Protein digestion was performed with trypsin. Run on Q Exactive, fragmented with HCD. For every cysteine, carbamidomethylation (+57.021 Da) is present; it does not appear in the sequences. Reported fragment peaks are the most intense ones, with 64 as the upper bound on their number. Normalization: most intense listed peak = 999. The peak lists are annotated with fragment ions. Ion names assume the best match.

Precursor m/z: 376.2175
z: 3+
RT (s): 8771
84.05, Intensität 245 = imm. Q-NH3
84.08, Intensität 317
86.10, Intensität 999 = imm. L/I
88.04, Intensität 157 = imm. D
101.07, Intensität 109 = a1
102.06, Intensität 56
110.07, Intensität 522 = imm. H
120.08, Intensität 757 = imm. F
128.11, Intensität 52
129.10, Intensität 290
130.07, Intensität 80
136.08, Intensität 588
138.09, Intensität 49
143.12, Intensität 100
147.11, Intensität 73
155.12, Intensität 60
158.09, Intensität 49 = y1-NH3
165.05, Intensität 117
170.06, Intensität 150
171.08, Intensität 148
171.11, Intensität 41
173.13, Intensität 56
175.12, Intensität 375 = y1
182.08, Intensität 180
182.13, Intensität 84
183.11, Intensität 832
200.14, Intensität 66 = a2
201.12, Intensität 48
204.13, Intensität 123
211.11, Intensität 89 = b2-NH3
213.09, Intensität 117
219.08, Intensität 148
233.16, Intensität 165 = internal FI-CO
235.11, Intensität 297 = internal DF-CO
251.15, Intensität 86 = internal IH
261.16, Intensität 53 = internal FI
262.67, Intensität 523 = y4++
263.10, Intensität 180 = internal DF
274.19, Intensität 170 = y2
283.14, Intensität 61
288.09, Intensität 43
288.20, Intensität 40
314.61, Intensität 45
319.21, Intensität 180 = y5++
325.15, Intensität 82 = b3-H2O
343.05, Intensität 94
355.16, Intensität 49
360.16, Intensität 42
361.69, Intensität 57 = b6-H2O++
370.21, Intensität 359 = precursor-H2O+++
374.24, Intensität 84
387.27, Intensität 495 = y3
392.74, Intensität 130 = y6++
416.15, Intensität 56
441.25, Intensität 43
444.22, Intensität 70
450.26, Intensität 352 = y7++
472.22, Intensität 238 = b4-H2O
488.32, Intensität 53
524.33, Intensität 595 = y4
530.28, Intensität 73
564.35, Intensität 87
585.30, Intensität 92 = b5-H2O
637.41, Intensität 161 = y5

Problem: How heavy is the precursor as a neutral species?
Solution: The calculation (m/z − 1.00728) × 3 returns 1125.631 Da.

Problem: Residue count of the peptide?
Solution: Its length is 9 residues.

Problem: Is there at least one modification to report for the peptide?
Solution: No modification to report.

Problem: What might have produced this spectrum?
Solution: QVDFIHLVR
Match probability: 99%

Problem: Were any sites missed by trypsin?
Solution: Missed sites: 0.

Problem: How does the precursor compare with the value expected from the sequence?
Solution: The mass error is +1.1 ppm, as the calculated m/z is 376.2171.